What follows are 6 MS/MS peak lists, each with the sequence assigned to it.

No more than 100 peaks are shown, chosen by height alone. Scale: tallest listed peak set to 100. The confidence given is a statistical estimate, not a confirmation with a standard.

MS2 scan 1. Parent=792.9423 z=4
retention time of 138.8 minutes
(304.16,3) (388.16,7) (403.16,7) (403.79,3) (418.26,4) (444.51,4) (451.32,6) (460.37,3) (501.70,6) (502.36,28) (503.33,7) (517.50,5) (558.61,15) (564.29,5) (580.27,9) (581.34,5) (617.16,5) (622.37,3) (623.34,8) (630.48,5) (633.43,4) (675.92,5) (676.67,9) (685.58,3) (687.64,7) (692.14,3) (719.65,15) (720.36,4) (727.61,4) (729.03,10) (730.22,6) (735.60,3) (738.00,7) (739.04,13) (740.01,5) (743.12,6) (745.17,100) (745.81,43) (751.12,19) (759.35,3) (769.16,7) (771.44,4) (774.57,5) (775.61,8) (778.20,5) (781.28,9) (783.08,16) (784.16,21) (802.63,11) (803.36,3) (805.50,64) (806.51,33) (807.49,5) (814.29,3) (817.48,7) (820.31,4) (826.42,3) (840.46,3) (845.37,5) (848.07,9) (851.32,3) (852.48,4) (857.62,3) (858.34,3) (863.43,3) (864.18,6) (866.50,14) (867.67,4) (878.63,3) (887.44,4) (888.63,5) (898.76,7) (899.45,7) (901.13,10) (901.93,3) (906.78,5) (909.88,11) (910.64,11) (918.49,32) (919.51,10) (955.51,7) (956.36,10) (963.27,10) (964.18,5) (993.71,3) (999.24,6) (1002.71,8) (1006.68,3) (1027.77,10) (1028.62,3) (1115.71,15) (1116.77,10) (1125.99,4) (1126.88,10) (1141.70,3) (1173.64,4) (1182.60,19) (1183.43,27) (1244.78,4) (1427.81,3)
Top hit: [TMTpro]-LVEQLDIEETEQSK[TMTpro]LPQYLER (secure, 99%)
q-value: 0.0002
Organism: Homo sapiens
Stretches of unproven order: E3-L5, P16-Q17, Y18-L19, E20-R21
Fragment annotation: 304.16 (y2) | 580.27 (y4) | 805.50 (y6) | 918.49 (y7) | 719.65 (y9^2+) | 848.07 (y11^2+) | 898.76 (y12^2+) | 963.27 (y13^2+) | 1027.77 (y14^2+) | 1141.70 (y16^2+) | 418.26 (b1) | 517.50 (b2) | 887.44 (b5) | 1002.71 (b6) | 1115.71 (b7) | 558.61 (b7^2+) | 1244.78 (b8) | 802.63 (b11^2+) | 866.50 (b12^2+) | 909.88 (b13^2+) | 1182.60 (b15^2+) | 729.03 (b10-H2O^2+) | 901.13 (b13-H2O^2+) | 806.51 (y6 isotope) | 919.51 (y7 isotope) | 1116.77 (b7 isotope)

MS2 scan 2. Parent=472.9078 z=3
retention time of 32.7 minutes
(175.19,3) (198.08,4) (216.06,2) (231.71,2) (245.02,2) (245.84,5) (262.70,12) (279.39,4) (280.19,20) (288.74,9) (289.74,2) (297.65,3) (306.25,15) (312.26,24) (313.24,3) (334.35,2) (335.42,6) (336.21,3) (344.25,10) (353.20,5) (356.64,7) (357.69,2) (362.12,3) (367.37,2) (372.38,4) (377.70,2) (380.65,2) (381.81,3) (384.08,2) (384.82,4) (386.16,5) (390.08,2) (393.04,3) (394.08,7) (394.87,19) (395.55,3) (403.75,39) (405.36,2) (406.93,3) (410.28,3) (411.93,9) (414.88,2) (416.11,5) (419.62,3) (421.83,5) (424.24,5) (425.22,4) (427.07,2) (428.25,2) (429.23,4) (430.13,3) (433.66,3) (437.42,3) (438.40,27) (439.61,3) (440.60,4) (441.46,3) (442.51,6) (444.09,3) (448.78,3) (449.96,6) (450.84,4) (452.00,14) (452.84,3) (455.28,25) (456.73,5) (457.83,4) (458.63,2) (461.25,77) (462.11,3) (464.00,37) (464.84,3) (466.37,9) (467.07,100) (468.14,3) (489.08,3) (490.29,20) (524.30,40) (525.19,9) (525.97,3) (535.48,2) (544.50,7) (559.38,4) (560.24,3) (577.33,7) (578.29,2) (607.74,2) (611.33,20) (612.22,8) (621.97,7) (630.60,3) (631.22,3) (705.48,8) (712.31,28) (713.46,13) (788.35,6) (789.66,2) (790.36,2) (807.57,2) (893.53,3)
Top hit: [TMTpro]-GQSQTSPDHR (secure, 99%)
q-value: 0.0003
Organism: Homo sapiens
Stretches of unproven order: G1-Q2, P7-D8
Fragment annotation: 175.19 (y1) | 312.26 (y2) | 524.30 (y4) | 262.70 (y4^2+) | 611.33 (y5) | 306.25 (y5^2+) | 712.31 (y6) | 464.00 (y8^2+) | 490.29 (b2) | 577.33 (b3) | 705.48 (b4) | 403.75 (b5^2+) | 893.53 (b6) | 411.93 (y7-H2O^2+) | 455.28 (y8-H2O^2+) | 559.38 (b3-H2O) | 394.87 (b5-H2O^2+) | 438.40 (b6-H2O^2+) | 467.07 (prec-H2O^3+) | 525.19 (y4 isotope) | 578.29 (b3 isotope) | 612.22 (y5 isotope) | 713.46 (y6 isotope)

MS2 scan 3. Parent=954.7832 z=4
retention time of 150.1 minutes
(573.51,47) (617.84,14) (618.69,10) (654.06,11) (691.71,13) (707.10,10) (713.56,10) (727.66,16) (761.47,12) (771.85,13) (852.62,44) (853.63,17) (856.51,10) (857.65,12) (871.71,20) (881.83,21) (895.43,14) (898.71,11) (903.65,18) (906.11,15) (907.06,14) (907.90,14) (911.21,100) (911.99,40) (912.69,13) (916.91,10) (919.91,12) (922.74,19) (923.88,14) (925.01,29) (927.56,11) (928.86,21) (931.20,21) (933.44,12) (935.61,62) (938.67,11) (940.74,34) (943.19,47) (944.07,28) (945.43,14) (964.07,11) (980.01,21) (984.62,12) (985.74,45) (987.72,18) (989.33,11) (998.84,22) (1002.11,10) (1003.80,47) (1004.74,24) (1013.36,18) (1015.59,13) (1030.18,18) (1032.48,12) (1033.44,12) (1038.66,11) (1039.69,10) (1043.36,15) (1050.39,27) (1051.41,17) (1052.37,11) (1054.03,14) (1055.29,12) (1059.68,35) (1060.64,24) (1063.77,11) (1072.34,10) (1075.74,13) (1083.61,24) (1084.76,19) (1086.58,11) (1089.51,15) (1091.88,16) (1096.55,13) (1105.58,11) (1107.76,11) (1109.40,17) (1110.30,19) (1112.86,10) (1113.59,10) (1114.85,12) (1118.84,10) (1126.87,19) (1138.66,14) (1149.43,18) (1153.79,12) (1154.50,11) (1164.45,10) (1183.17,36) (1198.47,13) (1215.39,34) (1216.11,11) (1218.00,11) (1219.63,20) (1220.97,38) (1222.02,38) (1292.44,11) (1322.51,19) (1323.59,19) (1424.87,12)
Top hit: [TMTpro]-TVYALPTIAFAFVC[Carbamidomethyl]HPSVLPIYSELK[TMTpro]DR (probable, 90%)
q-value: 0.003
Organism: Homo sapiens
Stretches of unproven order: T1-L5, P6-F12, C14-H15, P16-L19, P20-R28
Fragment annotation: 1424.87 (y9) | 911.21 (y13^2+) | 1059.68 (y15^2+) | 1109.40 (y16^2+) | 852.62 (b5) | 853.63 (b5 isotope)

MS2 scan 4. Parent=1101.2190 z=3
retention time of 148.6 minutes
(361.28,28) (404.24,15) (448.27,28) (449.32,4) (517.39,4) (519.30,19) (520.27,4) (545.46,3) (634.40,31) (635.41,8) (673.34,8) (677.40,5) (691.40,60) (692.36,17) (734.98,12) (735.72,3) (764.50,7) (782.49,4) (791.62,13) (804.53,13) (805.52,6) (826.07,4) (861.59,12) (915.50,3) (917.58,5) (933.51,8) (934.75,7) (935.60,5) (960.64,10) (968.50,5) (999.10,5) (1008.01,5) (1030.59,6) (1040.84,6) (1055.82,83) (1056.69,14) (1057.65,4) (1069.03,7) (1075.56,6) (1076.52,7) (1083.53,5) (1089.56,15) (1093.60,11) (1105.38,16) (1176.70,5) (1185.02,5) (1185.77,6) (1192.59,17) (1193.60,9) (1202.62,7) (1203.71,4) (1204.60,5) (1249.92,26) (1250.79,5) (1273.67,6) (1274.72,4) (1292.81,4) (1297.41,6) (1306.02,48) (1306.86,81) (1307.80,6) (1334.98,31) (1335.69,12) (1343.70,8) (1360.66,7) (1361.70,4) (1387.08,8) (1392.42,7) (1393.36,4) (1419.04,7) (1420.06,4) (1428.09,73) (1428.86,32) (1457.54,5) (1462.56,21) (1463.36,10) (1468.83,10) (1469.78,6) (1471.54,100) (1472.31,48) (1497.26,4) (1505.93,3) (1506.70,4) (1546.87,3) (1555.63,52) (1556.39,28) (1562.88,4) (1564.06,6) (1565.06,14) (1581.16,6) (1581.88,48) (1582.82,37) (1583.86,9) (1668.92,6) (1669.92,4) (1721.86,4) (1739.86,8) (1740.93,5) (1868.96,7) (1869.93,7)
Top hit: [TMTpro]-VLC[Carbamidomethyl]SPVESEYISAEQIVC[Carbamidomethyl]EIGDASSVR (secure, 99%)
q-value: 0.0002
Organism: Homo sapiens
Stretches of unproven order: P5-V6, E9-Y10, Q15-I16, S25-R27
Fragment annotation: 361.28 (y3) | 448.27 (y4) | 519.30 (y5) | 634.40 (y6) | 691.40 (y7) | 804.53 (y8) | 933.51 (y9) | 1093.60 (y10) | 1192.59 (y11) | 1562.88 (y14) | 917.58 (y17^2+) | 404.24 (b1) | 517.39 (b2) | 677.40 (b3) | 764.50 (b4) | 960.64 (b6) | 1089.56 (b7) | 1176.70 (b8) | 1468.83 (b10) | 734.98 (b10^2+) | 1581.88 (b11) | 791.62 (b11^2+) | 1668.92 (b12) | 1739.86 (b13) | 1868.96 (b14) | 1055.82 (b16^2+) | 1105.38 (b17^2+) | 1249.92 (b19^2+) | 1306.02 (b20^2+) | 1334.98 (b21^2+) | 1392.42 (b22^2+) | 1428.09 (b23^2+) | 1471.54 (b24^2+) | 673.34 (y7-H2O) | 915.50 (y9-H2O) | 1075.56 (y10-H2O) | 1076.52 (y10-NH3) | 1555.63 (b26-H2O^2+) | 861.59 (b5 or b13-H2O^2+) | 449.32 (y4 isotope) | 520.27 (y5 isotope) | 635.41 (y6 isotope) | 692.36 (y7 isotope) | 805.52 (y8 isotope) | 1193.60 (y11 isotope) | 1469.78 (b10 isotope) | 1582.82 (b11 isotope) | 1669.92 (b12 isotope) | 1740.93 (b13 isotope) | 1869.93 (b14 isotope)

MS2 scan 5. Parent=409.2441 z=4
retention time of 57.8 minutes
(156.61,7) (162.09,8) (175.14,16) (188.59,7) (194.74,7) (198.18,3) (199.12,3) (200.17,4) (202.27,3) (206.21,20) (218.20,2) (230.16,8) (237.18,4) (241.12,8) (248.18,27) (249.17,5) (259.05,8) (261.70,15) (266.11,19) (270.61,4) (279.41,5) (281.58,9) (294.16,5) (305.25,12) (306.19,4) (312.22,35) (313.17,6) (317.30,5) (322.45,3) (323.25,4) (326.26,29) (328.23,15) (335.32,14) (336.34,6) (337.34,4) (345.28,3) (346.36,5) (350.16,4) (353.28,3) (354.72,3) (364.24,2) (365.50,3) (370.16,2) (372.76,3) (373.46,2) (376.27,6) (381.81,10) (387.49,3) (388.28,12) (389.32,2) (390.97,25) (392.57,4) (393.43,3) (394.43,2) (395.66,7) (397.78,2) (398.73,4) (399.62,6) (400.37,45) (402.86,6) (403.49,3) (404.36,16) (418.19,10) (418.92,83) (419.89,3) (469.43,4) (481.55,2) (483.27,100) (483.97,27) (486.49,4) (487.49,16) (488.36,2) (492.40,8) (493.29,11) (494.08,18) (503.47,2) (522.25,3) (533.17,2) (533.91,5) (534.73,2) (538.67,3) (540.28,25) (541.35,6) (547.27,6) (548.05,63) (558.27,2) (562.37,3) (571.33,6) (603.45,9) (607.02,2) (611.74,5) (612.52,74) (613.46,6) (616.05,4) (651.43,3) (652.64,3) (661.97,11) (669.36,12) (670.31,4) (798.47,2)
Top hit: [TMTpro]-VK[TMTpro]EEEVHR (secure, 99%)
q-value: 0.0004
Organism: Homo sapiens
Stretches of unproven order: none
Fragment annotation: 175.14 (y1) | 312.22 (y2) | 206.21 (y3^2+) | 540.28 (y4) | 669.36 (y5) | 335.32 (y5^2+) | 798.47 (y6) | 404.36 (b1) | 418.92 (b2^2+) | 483.27 (b3^2+) | 548.05 (b4^2+) | 612.52 (b5^2+) | 661.97 (b6^2+) | 487.49 (b7^3+) | 261.70 (y4-H2O^2+) | 326.26 (y5-H2O^2+) | 603.45 (b5-H2O^2+) | 376.27 (a1) | 541.35 (y4 isotope) | 670.31 (y5 isotope)

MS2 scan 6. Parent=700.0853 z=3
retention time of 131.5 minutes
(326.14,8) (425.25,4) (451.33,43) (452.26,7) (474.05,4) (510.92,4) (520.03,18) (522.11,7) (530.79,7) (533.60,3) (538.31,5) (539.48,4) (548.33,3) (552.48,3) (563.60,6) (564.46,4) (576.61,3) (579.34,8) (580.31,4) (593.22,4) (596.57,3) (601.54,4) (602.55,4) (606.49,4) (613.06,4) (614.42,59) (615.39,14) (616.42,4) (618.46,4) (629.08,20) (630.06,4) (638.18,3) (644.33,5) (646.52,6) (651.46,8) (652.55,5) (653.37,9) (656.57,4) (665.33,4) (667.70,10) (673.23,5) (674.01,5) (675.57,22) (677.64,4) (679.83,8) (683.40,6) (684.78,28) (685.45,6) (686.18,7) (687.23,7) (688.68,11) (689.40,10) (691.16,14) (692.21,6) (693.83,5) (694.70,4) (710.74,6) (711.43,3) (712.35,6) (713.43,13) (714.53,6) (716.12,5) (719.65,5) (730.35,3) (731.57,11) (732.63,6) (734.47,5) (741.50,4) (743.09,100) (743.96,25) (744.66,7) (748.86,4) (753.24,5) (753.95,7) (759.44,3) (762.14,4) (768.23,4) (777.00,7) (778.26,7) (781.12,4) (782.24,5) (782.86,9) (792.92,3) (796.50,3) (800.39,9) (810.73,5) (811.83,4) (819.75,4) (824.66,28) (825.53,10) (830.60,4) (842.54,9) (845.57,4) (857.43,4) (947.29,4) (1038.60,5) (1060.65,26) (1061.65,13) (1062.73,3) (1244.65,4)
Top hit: [TMTpro]-SLIINTNPVEVYK[TMTpro] (secure, 99%)
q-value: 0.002
Organism: Homo sapiens
Stretches of unproven order: S1-I3, T6-N7, P8-V9
Fragment annotation: 451.33 (y1) | 614.42 (y2) | 713.43 (y3) | 842.54 (y4) | 1038.60 (y6) | 520.03 (y6^2+) | 618.46 (b3) | 731.57 (b4) | 845.57 (b5) | 1060.65 (b7) | 629.08 (b9^2+) | 743.09 (b11^2+) | 824.66 (b12^2+) | 675.57 (y9-H2O^2+) | 684.78 (y9^2+ or b10-H2O^2+) | 452.26 (y1 isotope) | 615.39 (y2 isotope) | 714.53 (y3 isotope) | 732.63 (b4 isotope) | 1061.65 (b7 isotope)

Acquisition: This sample is of Homo sapiens origin. Proximity labeling screen to identify signaling partners of the G protein alpha subunit Galphaq in HEK293A cells using TurboID fused to wild-type or constitutively active (Q209L) Galphaq, with a plasma membrane-targeted TurboID-CaaX as a non-specific control, each in triplicate. Biotinylated proteins were captured by streptavidin and quantified by TMT10plex multiplexed LC-MS/MS. Conditions of this sample: strain: HEK293A; material: cells; extract: streptavidin pulldown of biotinylated proteins; multiplexed conditions: Galphaq(Q209L)-TurboID, Galphaq(wild type)-TurboID, TurboID-CaaX control. The protein sample was treated with trypsin for digestion. The mass spectrometer used was Orbitrap Fusion, with CID as the fragmentation method. Fragment m/z values are accurate only to about 0.5.